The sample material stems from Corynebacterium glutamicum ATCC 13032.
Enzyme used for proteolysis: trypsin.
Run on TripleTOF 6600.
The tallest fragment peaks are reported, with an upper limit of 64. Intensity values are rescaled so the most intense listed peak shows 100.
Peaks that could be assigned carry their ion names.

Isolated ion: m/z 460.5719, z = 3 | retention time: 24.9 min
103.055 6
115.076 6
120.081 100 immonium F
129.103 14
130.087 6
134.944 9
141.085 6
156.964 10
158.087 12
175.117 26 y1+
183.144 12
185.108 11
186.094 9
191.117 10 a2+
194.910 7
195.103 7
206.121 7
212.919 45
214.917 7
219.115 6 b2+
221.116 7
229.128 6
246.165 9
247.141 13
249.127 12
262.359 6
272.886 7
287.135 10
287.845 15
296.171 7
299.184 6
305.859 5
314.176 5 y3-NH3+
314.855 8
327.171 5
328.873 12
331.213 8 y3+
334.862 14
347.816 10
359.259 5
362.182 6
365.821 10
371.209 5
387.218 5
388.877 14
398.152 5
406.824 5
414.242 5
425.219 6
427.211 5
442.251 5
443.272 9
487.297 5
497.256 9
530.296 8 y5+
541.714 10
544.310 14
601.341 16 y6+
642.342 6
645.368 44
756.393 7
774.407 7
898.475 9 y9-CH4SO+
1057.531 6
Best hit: AFAKDVM(+15.99)AAQGVR
Confidence in the match: fairly confident
Other contenders: none found
Formula: C59H98N18O18S
Monoisotopic mass: 1378.7027 Da
Precursor mass error: -6.4 ppm
Share of listed intensity explained: 27%
Backbone bonds with an ion: 5 of 12
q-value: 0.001
Protein's organism: Corynebacterium glutamicum
Observed mass: 1378.694 Da
Order not shown by the fragments: A1-F2, A3-M7, A9-Q10, G11-V12